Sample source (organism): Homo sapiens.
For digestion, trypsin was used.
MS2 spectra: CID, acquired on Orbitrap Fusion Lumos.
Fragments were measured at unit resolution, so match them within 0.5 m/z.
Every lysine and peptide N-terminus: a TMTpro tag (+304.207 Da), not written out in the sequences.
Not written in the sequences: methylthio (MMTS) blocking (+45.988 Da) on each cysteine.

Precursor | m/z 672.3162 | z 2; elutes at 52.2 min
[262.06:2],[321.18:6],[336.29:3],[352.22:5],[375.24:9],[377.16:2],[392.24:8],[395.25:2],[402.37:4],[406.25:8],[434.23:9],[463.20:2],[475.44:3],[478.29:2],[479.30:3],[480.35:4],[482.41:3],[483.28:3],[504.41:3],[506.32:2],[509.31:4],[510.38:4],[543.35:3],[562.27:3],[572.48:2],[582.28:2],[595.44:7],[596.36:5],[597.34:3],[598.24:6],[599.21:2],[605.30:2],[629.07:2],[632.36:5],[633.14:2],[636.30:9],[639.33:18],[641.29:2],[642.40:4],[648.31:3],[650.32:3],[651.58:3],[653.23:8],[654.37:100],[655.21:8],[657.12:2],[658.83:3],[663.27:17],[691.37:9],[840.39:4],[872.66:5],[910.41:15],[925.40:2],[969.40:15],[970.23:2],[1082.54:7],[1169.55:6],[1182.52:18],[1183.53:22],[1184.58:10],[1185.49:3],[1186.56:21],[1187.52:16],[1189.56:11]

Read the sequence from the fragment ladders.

Precursor m/z = 672.3162, charge = 2+, neutral mass = 1342.618 Da.

y series, reading in from the C-terminus, initial value water plus a proton (19.018):
y2 262.06: +243.04 = a gap that fits D + Q, or E + N, or G + W, or R + S (order open)
y3 375.24: +113.18 = L/I
y4 504.41: +129.17 = E
y5 653.23: +148.82 = C(+45.99)
y? 910.41: +257.18 = a gap that fits A + W, or E + Q, or R + T (order open)
Last y ion to MH+: 433.22 = E with the terminal +304.21

Take a proton (1.007) as the start and read the b series from the N-terminus:
b1 434.23: +433.22 = E with the terminal +304.21
b? 562.27: +128.04 = a gap that fits Q, or A + G (order open)
b? 691.37: +129.10 = E
b? 840.39: +149.02 = C(+45.99)
b? 969.40: +129.01 = E
b? 1082.54: +113.14 = L/I
b? 1169.55: +87.01 = S
Final b -> MH+ less water: 156.06 = R

Partial sequence: E<128.04>ECELSR. Leu and Ile weigh the same, so both are written L.

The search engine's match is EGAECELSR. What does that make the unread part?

GA weighs 128.059, for the gap of 128.04.
The peptide's calculated mass is 1342.618 Da.

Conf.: 0.99
Peak assignments: 262.06 y2; 375.24 y3; 504.41 y4; 653.23 y5; 910.41 y8; 434.23 b1; 562.27 b3; 691.37 b4; 840.39 b5; 969.40 b6; 1082.54 b7; 1169.55 b8; 636.30 y5-NH3; 406.25 a1; 463.20 a2; 663.27 parent-H2O²⁺; 970.23 b6 M+1